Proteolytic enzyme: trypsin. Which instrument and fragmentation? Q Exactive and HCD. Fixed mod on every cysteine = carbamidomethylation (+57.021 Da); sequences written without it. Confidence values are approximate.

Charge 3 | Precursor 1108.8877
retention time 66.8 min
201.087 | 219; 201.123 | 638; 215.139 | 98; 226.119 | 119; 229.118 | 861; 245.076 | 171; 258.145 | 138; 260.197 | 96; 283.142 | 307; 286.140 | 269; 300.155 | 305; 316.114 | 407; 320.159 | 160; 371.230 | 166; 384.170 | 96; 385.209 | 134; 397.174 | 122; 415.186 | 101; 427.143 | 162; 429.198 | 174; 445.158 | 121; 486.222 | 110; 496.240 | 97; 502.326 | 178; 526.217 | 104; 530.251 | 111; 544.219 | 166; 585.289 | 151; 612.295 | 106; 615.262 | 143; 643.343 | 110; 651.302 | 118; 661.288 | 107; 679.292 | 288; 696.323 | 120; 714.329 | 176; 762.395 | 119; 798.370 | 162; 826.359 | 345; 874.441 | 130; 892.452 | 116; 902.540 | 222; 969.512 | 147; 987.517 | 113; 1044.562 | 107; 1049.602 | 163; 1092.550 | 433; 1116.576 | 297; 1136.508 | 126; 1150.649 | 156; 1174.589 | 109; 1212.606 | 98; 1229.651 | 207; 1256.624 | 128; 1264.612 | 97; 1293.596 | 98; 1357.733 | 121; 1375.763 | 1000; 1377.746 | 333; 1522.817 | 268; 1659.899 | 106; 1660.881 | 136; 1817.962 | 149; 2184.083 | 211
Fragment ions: none made
Interpretation: no confident match
Neutral mass: 3323.641 Da